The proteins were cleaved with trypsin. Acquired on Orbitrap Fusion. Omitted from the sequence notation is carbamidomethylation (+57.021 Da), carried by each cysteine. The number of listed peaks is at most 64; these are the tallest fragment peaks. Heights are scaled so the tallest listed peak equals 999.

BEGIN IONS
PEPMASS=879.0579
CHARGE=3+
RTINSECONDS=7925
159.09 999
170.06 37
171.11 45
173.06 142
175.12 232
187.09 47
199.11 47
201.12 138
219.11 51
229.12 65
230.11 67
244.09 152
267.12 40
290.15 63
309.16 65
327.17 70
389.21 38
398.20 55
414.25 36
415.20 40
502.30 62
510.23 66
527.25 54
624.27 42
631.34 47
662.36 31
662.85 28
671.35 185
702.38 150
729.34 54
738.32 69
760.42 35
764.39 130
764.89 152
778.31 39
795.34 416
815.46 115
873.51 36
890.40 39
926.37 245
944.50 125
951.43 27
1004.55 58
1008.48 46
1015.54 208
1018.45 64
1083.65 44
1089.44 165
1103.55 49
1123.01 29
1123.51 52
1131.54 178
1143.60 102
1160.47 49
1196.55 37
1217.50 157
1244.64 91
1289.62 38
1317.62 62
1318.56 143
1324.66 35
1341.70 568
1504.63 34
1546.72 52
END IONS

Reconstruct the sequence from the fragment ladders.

The uncharged mass of the precursor at m/z 879.0579 (3+) is 2634.152 Da.

For the y series, read from the C-terminus and start from water plus a proton (19.018):
y1 175.12: +156.10 = R
y2 290.15: +115.03 = D
y4 510.23: +220.08 = a gap that could be G + Y
y5 624.27: +114.04 = N
y6 738.32: +114.05 = N
y7 795.34: +57.02 = G
y8 926.37: +131.03 = M
y9 1089.44: +163.07 = Y
y10 1160.47: +71.03 = A
y11 1217.50: +57.03 = G
y13 1504.63: +287.13 = a gap that could be M + R, or T + W
MH+ - last y ion: 1130.53 = unidentified residues

b series, read from the N-terminus, starting from a proton (1.007):
b2 173.06: +172.05 = a gap that could be D + G
b3 244.09: +71.03 = A
b? 890.40: +646.31 = unidentified residues
b? 1018.45: +128.05 = Q
b? 1131.54: +113.09 = L/I
b? 1317.62: +186.08 = W
b? 1546.72: +229.10 = a gap that could be Q + T

Across the two ladders, b 1317.62 to the complement of y 1217.50: 101.05 = T

Result: [gap 172.05]A[gap 646.31]QLWTGAYMGNN[gap 220.08]DR, incomplete where a mass is shown. Read L as L or I.

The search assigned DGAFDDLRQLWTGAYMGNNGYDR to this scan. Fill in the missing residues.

172.05: DG, 172.048 by calculation
646.31: FDDLR, 646.307 by calculation
220.08: GY, 220.085 by calculation
Calculated mass 2634.156 Da; observed 2634.152 Da.

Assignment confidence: firm
Peak identities: 159.09 -> immonium W; 173.06 -> b2; 175.12 -> y1; 201.12 -> int DL-CO; 219.11 -> int AF; 229.12 -> int DL; 230.11 -> int TGA; 244.09 -> b3; 290.15 -> y2; 510.23 -> y4; 624.27 -> y5; 729.34 -> b13-H2O(2+); 738.32 -> y6; 778.31 -> y7-NH3; 795.34 -> y7; 890.40 -> b8; 926.37 -> y8; 951.43 -> y16(2+); 1018.45 -> b9; 1089.44 -> y9; 1103.55 -> a10; 1123.01 -> y19(2+); 1123.51 -> y19(2+) iso1; 1131.54 -> b10; 1160.47 -> y10; 1196.55 -> y20(2+); 1217.50 -> y11; 1289.62 -> a11; 1317.62 -> b11; 1504.63 -> y13; 1546.72 -> b14